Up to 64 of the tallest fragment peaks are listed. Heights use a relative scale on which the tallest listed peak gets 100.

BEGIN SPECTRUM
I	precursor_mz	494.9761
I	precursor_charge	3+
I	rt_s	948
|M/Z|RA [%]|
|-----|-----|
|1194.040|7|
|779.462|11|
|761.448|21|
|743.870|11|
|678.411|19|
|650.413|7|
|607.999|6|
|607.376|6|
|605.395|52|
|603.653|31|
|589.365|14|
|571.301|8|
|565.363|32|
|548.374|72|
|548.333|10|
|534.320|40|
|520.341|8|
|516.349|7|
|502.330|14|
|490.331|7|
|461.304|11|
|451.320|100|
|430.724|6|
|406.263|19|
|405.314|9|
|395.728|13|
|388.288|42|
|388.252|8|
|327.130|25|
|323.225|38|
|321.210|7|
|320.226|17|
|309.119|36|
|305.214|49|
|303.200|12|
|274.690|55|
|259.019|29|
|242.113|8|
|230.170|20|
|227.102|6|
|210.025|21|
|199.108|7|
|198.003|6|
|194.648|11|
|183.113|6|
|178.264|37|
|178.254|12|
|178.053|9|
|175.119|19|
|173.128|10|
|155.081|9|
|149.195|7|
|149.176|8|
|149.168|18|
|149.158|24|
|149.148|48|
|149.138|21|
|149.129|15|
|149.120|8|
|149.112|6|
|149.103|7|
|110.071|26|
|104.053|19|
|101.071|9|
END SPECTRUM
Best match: K[TMTpro]SSATVGPK[TMTpro]
Confidence: 0.95
Modifications: a TMTpro tag on K1 and a TMTpro tag on K9
Formula: C53[13C]14H117N13[15N]4O19
Calculated mass: 1481.9063 Da
Error: +0.1 ppm
Matched intensity: 36%
Bond coverage: 7 of 8
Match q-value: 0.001
Order taken from the database: K1-S2
Fragment annotation:
ion	m/z
y2 2+	274.690
y3 2+	303.200
cleaved tag	305.214
a1	405.314
y1	451.320
b2-H2O	502.330
b2	520.341
y2	548.374
b3-H2O	589.365
y3	605.395
b3	607.376
a4	650.413
b4	678.411
b5-H2O	761.448
b5	779.462

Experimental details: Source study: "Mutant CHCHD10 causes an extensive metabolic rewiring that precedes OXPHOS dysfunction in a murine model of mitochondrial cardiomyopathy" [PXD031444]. The biological source of the sample is Mus musculus. The sample: material: heart. Enzymatic digestion was performed using trypsin. Acquired on Orbitrap Fusion Lumos with HCD.